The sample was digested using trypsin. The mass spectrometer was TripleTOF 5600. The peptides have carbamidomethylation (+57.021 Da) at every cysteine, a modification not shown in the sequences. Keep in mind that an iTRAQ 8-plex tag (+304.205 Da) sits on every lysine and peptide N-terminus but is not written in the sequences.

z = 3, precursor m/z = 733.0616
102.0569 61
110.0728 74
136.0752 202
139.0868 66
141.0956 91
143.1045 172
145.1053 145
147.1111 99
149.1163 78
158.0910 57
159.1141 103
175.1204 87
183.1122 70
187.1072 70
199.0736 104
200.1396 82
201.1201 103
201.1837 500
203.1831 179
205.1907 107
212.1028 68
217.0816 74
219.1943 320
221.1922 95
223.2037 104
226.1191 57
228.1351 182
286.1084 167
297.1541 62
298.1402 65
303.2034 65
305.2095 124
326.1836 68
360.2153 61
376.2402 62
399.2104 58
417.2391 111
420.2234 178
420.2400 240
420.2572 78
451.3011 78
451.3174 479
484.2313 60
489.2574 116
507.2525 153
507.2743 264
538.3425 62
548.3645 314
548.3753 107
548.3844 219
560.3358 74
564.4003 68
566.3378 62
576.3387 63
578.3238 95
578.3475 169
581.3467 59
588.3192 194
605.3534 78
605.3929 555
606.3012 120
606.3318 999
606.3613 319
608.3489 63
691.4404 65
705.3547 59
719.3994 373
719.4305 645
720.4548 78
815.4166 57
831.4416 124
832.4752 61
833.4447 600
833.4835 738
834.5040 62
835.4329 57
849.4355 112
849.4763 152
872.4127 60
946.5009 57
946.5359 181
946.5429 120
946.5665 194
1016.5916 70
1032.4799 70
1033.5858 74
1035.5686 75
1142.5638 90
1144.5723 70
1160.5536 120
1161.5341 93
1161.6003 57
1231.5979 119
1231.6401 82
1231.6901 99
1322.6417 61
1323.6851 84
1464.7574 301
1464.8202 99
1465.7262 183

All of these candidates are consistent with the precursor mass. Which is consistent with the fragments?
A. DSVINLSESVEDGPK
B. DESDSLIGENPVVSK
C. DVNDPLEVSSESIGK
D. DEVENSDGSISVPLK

Select A (DSVINLSESVEDGPK).

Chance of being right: 0.99
Matched peaks:
b3	606.3318
b5	833.4835
b4	719.4305
y3	605.3929
y1	451.3174
b2	507.2743
b1	420.2400
b3-H2O	588.3192
a3	578.3475
y5	849.4763
y5-H2O	831.4416
b6	946.5429
b2-H2O	489.2574
y2	548.3753
b9-H2O	1231.6401
y7	1035.5686
b7	1033.5858
y3 2+	303.2034
imm. E	102.0569